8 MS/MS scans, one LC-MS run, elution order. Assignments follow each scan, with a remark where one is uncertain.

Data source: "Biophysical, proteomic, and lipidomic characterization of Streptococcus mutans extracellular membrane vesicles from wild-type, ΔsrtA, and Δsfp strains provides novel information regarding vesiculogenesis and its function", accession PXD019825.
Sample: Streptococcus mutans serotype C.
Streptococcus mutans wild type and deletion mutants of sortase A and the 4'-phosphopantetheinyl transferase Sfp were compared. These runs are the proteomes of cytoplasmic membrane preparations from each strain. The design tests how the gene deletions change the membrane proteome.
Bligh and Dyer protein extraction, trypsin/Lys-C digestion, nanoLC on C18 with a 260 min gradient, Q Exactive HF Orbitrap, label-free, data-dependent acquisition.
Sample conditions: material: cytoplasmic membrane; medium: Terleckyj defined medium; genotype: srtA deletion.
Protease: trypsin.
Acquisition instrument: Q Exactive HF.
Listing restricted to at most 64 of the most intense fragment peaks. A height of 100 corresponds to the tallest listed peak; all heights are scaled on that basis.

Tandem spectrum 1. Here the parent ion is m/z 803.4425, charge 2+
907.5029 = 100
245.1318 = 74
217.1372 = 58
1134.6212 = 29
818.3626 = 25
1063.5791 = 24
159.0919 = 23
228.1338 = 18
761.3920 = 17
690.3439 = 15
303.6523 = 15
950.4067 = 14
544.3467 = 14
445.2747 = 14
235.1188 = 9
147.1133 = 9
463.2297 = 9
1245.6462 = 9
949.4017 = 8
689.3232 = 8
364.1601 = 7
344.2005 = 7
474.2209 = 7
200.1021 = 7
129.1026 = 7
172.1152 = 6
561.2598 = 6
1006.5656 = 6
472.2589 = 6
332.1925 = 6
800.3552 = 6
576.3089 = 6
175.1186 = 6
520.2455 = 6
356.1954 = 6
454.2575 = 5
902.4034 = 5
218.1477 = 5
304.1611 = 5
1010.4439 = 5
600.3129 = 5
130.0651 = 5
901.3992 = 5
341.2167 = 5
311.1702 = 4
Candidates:
  MLVQAGVPHEVLNAK, almost certain, 99%
Precursor mass error: -0.2 ppm
Backbone bonds with an ion: 11 of 14
Ions assigned: 129.10 = y1-H2O | 147.11 = y1 | 200.10 = internal-QA | 217.14 = a2 | 218.15 = y2 | 228.13 = internal-VQ | 235.12 = internal-PH | 245.13 = b2 | 332.19 = y3 | 341.22 = internal-LVQ | 344.20 = b3 | 356.20 = internal-VQAG | 364.16 = internal-PHE | 445.27 = y4 | 454.26 = y8++ | 463.23 = internal-VPHE | 472.26 = b4 | 544.35 = y5 | 600.31 = b6 | 907.50 = y8 | 1006.57 = y9 | 1063.58 = y10 | 1134.62 = y11 | 1245.65 = y12-NH3

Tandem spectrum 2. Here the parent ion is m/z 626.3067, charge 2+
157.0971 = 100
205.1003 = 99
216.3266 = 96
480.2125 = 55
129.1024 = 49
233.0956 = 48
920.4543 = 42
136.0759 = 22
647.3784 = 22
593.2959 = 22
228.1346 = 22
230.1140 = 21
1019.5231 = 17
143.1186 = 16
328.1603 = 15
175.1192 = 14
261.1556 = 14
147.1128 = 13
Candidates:
  TMVNNVISMDK, almost certain, 99%
Precursor mass error: -0.8 ppm
Backbone bonds with an ion: 5 of 10
Ions assigned: 129.10 = y1-H2O | 147.11 = y1 | 205.10 = a2 | 233.10 = b2 | 328.16 = internal-VNN | 480.21 = y4 | 593.30 = y5 | 920.45 = y8 | 1019.52 = y9

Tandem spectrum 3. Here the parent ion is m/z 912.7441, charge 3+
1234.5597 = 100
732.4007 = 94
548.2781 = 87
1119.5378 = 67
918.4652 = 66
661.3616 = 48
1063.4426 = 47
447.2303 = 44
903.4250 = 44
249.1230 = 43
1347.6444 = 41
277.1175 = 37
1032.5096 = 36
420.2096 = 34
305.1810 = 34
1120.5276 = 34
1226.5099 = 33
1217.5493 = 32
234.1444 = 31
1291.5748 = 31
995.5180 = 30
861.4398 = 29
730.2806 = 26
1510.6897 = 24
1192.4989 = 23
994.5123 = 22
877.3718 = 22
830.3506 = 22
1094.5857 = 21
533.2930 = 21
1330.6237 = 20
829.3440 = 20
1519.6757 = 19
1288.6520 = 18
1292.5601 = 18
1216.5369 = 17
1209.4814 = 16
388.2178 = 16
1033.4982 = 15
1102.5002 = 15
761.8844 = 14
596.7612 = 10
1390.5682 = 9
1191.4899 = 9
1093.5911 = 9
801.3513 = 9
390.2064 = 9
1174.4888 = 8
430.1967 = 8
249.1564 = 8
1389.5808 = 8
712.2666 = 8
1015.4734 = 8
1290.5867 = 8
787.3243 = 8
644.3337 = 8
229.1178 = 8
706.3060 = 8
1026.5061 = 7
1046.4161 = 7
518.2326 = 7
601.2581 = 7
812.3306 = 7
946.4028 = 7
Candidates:
  FEADKDGNWYYLDSNGEALTGSQR, almost certain, 99%
Precursor mass error: +0.2 ppm
Backbone bonds with an ion: 16 of 23
Ions assigned: 229.12 = internal-LD | 249.12 = a2 | 277.12 = b2 | 390.21 = y3 | 430.20 = y4-NH3 | 447.23 = y4 | 548.28 = y5 | 644.33 = y6-NH3 | 661.36 = y6 | 706.31 = b6 | 732.40 = y7 | 861.44 = y8 | 877.37 = b8 | 918.47 = y9 | 1015.47 = y10-NH3 | 1032.51 = y10 | 1046.42 = b9-NH3 | 1063.44 = b9 | 1102.50 = y11-NH3 | 1119.54 = y11 | 1209.48 = b10-NH3 | 1216.54 = y12-H2O | 1226.51 = b10 | 1234.56 = y12 | 1330.62 = y13-NH3 | 1347.64 = y13 | 1389.58 = b11 | 1510.69 = y14
Probable second peptide in the scan: EGDSFGHVYQAVIDASK/2 at m/z 911.93, with 234.14 = y2 | 305.18 = y3 | 420.21 = y4 | 533.29 = y5 | 730.28 = b7 | 829.34 = b8 | 1093.59 = y10

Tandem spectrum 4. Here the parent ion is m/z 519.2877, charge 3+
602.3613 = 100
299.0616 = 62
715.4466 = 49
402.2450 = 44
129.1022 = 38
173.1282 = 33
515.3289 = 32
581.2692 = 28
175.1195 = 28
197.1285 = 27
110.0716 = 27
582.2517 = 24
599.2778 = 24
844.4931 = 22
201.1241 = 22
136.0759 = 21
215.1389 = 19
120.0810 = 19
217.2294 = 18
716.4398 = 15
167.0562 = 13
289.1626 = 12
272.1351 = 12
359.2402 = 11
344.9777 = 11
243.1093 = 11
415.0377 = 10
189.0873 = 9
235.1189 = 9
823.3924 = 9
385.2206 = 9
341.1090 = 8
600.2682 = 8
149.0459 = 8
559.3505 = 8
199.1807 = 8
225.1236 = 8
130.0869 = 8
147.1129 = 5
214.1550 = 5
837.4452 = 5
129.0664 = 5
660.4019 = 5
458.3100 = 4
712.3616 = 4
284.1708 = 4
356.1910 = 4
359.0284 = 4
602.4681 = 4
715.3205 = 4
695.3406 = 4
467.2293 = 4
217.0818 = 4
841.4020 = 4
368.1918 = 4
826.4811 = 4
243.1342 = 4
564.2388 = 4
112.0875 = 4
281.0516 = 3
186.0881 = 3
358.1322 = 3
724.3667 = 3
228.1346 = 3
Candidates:
  QLGGQDLEISIINR, almost certain, 99%
Precursor mass error: +3.0 ppm
Backbone bonds with an ion: 9 of 13
Ions assigned: 112.09 = Imm-R-NH3 | 173.13 = internal-IS-CO | 175.12 = y1 | 186.09 = internal-GQ | 201.12 = internal-IS | 214.16 = a2 | 215.14 = internal-LE-CO | 225.12 = b2-NH3 | 228.13 = internal-IN | 243.11 = internal-GGQ | 243.13 = internal-LE | 272.14 = y2-NH3 | 289.16 = y2 | 356.19 = b4 | 358.13 = internal-GGQD | 385.22 = y3-NH3 | 402.25 = y3 | 467.23 = b5-NH3 | 515.33 = y4 | 581.27 = b6-H2O | 582.25 = b6-NH3 | 599.28 = b6 | 602.36 = y5 | 695.34 = b7-NH3 | 712.36 = b7 | 715.45 = y6 | 823.39 = b8-H2O | 826.48 = y7-H2O | 841.40 = b8 | 844.49 = y7

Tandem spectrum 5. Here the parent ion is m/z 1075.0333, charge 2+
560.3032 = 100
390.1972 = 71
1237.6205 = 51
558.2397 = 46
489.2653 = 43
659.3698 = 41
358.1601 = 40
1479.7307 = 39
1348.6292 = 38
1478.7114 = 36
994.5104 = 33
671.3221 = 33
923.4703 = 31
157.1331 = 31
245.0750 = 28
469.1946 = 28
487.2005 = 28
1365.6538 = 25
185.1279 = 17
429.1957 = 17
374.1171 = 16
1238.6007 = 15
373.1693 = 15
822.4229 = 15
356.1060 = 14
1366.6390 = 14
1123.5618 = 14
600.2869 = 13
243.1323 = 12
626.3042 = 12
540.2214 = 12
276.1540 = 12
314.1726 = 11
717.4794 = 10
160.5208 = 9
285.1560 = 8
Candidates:
  ALEDELLQNEATYVAVNEK, almost certain, 99%
Precursor mass error: -3.1 ppm
Backbone bonds with an ion: 15 of 18
Ions assigned: 157.13 = a2 | 185.13 = b2 | 243.13 = internal-LE | 245.08 = internal-ED | 276.15 = y2 | 285.16 = internal-AVN | 314.17 = b3 | 356.11 = internal-EDE-H2O | 358.16 = internal-LED | 373.17 = y3-NH3 | 374.12 = internal-EDE | 390.20 = y3 | 429.20 = b4 | 487.20 = internal-LEDE | 489.27 = y4 | 540.22 = b5-H2O | 558.24 = b5 | 560.30 = y5 | 659.37 = y6 | 671.32 = b6 | 822.42 = y7 | 923.47 = y8 | 994.51 = y9 | 1123.56 = y10 | 1348.63 = y12-NH3 | 1365.65 = y12

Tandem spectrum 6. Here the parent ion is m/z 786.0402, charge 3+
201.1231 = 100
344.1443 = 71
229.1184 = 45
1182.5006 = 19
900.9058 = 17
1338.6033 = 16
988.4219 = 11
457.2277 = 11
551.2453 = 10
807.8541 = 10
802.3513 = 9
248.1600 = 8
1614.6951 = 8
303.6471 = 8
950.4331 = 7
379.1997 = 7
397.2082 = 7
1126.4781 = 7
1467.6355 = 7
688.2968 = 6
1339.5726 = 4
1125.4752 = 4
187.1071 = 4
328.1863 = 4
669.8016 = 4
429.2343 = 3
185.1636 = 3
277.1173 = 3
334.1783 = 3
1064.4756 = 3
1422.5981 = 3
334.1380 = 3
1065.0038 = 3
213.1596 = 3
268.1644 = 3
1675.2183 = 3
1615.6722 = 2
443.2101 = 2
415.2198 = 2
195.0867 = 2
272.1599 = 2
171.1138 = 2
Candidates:
  DIDLVSVFEGVGHWNHGDMTK, almost certain, 99%
Precursor mass error: +1.4 ppm
Backbone bonds with an ion: 15 of 20
Ions assigned: 185.16 = internal-LV-CO | 187.11 = internal-VS | 195.09 = internal-GH | 201.12 = a2 | 213.16 = internal-LV | 229.12 = b2 | 248.16 = y2 | 277.12 = internal-FE | 328.19 = internal-DLV | 334.14 = internal-FEG | 344.14 = b3 | 379.20 = y3 | 415.22 = internal-DLVS | 429.23 = a4 | 457.23 = b4 | 551.25 = y5 | 669.80 = y12++ | 688.30 = y6 | 802.35 = y7 | 807.85 = y14++ | 900.91 = y16++ | 950.43 = y17++ | 988.42 = y8 | 1125.48 = y9 | 1182.50 = y10 | 1338.60 = y12 | 1467.64 = y13 | 1614.70 = y14

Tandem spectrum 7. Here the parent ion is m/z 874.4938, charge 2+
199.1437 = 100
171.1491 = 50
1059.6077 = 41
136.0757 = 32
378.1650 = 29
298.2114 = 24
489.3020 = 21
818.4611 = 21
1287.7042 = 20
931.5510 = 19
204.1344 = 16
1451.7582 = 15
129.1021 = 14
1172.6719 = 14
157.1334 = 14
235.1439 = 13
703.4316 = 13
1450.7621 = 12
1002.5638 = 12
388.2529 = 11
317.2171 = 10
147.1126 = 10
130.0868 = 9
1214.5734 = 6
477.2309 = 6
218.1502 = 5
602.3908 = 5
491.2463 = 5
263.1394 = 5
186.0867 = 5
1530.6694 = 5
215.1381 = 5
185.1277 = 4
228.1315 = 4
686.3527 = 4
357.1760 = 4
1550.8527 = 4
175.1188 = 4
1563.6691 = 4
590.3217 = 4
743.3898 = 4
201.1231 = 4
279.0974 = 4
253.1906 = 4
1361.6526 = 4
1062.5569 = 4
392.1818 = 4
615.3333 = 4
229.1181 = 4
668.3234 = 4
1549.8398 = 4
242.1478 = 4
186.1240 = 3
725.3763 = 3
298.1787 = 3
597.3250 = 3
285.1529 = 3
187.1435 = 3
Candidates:
  VVVYDLGALDTITALGK, almost certain, 99%
Precursor mass error: -2.1 ppm
Backbone bonds with an ion: 15 of 16
Ions assigned: 129.10 = y1-H2O | 130.09 = y1-NH3 | 136.08 = Imm-Y | 147.11 = y1 | 157.13 = internal-AL-CO | 171.15 = a2 | 185.13 = internal-AL | 186.12 = y2-H2O | 187.14 = internal-TI-CO | 199.14 = b2 | 201.12 = internal-DL-CO | 204.13 = y2 | 215.14 = internal-TI | 229.12 = internal-DL | 235.14 = internal-VY-CO | 242.15 = internal-LGA | 263.14 = internal-VY | 279.10 = internal-YD | 298.21 = b3 | 317.22 = y3 | 357.18 = internal-DLGA | 378.17 = internal-VYD | 388.25 = y4 | 392.18 = internal-YDL | 477.23 = internal-VVYD | 489.30 = y5 | 491.25 = internal-VYDL | 602.39 = y6 | 703.43 = y7 | 818.46 = y8 | 931.55 = y9 | 1002.56 = y10 | 1059.61 = y11 | 1172.67 = y12 | 1287.70 = y13 | 1450.76 = y14 | 1451.76 = y14 iso1 | 1549.84 = y15 | 1550.85 = y15 iso1

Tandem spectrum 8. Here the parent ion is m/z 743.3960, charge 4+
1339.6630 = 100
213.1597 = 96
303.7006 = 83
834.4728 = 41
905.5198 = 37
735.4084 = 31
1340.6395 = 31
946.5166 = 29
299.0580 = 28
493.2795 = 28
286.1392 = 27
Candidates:
  IVLSSYKDIEVVDAVDDGFAVLESMKK, about even, 60%
Ions assigned: 213.16 = b2 | 286.14 = internal-VDA | 493.28 = y4 | 735.41 = y6 | 834.47 = y7 | 905.52 = y8 | 1339.66 = y12